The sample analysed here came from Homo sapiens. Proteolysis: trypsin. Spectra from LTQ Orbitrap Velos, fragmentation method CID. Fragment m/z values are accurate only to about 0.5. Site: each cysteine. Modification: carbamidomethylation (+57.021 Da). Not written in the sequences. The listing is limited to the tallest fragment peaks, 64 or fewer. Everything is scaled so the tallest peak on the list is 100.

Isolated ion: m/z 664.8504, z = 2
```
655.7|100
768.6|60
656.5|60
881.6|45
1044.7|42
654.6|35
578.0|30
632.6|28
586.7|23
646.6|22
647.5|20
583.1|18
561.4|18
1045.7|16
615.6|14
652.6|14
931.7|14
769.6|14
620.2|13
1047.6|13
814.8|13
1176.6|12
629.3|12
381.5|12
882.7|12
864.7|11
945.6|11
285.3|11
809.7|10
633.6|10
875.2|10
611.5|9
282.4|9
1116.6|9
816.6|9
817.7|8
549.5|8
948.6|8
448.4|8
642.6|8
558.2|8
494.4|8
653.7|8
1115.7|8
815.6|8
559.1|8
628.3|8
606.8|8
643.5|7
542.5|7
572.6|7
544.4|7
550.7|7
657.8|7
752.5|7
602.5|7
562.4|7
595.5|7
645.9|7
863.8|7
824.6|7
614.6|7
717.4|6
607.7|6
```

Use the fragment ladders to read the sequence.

The precursor appears at m/z 664.8504 with charge 2+; its neutral mass is 1327.686 Da.

y ions in order from the C-terminus, measured from water plus a proton (19.018):
y? 282.4: +263.4 = a stretch that the mass alone does not identify
y? 381.5: +99.1 = V
y? 494.4: +112.9 = L/I
y? 654.6: +160.2 = C(+57.02)
y? 768.6: +114.0 = N
y? 881.6: +113.0 = L/I
y? 1044.7: +163.1 = Y
Beyond the last y ion, up to the whole peptide (MH+): 284.0 = possibly F + H, or H + M(+15.99), or K/Q + R (order not shown)

b series, N-terminal end first, starting from the mass of a proton (1.007):
b? 285.3: +284.3 = possibly F + H, or H + M(+15.99), or K/Q + R (order not shown)
b? 448.4: +163.1 = Y
b? 561.4: +113.0 = L/I
b? 948.6: +387.2 = a stretch that the mass alone does not identify
b? 1047.6: +99.0 = V
b? 1176.6: +129.0 = E
End of the b ladder to MH+ - H2O: 134.1 = a stretch that the mass alone does not identify

So far the sequence reads [284.3 Da]YLNCLVE[134.1 Da], with masses in place of the unread parts. L stands for leucine or isoleucine, which have the same mass.

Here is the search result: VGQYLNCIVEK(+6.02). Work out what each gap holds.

284.3: VGQ, 284.148 by calculation
134.1: K(+6.02), 134.115 by calculation
Peptide mass: 1327.690 Da (calculated).

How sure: 99%
Annotation: {"282.4": "y2", "381.5": "y3", "494.4": "y4", "654.6": "y5", "768.6": "y6", "881.6": "y7", "1044.7": "y8", "615.6": "y10 2+", "285.3": "b3", "448.4": "b4", "561.4": "b5", "948.6": "b8", "1047.6": "b9", "1176.6": "b10", "578.0": "y9-H2O 2+", "544.4": "b5-NH3", "655.7": "p-H2O 2+", "562.4": "b5 M+1", "769.6": "y6 M+1", "882.7": "y7 M+1", "1045.7": "y8 M+1"}